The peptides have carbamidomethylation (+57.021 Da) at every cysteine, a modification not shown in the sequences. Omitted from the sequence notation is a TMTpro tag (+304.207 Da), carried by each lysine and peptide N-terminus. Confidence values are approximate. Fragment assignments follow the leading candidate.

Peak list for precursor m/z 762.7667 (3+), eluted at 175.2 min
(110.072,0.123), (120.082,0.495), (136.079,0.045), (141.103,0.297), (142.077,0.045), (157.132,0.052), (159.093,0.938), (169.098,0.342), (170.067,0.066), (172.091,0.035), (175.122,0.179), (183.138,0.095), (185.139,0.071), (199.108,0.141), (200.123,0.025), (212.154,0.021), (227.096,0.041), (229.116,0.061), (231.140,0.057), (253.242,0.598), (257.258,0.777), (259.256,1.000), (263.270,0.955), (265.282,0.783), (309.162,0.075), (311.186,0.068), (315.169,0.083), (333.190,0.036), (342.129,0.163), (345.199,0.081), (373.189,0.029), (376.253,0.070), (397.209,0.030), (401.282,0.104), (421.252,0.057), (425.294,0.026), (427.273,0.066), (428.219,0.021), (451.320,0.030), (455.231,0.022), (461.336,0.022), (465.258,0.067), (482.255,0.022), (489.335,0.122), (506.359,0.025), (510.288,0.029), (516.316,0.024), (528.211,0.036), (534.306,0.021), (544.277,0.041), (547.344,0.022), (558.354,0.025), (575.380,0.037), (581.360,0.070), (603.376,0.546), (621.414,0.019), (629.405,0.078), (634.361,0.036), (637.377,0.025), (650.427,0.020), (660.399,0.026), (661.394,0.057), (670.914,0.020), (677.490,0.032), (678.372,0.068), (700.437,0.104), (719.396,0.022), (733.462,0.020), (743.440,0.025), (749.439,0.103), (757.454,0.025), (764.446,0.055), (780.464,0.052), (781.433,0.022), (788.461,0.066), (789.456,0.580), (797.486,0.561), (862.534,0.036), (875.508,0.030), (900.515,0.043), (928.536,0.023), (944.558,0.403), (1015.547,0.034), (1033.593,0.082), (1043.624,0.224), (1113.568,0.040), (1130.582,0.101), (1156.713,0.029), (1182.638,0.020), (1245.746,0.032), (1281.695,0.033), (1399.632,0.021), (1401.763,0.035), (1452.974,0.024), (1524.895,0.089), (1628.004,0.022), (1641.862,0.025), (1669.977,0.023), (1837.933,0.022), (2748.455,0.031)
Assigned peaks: y1 +R (175.12); y3 +IL (401.28); y4 +D (516.32); y5 +L (629.41); y6 +A (700.44); y7 +P (797.49); y8 +F (944.56); y9 +V (1043.62); y10 +I (1156.71); b1 +A (376.25); b2 +I (489.34); b3 +N (603.38); b4 +W (789.46); b6 +PE (1015.55); b7 +D (1130.58); y7-NH3 (780.46); b7-NH3 (1113.57); a2 (461.34); a3 (575.38); int(PED) (342.13); int(PALD) (397.21); int(WPED) (528.21); imm F (120.08); imm W (159.09)
Sequences that fit:
#1 AINWPEDIVFPALDILR - 99%
Modified residues: only the fixed ones
Calculated mass: 2285.2744 Da
Precursor error: +1.7 ppm
Share of listed intensity explained: 39%
Backbone bonds with an ion: 14 of 16
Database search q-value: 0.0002
Source protein: Phospholipase A-2-activating protein (Plaa, G3HH63)
Residues: 602-618
Protein's organism: Cricetulus griseus
Measured neutral mass: 2285.278 Da

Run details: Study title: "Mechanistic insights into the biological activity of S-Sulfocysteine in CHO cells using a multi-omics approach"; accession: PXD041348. The specimen is from Cricetulus griseus. Experimental condition: run type: fraction series; strain: CHO-K1 GS; material: cells; extract: tryptic peptides, high pH reversed-phase fraction; fraction: fraction 4. Proteolysis: trypsin. The experiment used timsTOF Pro as its mass spectrometer.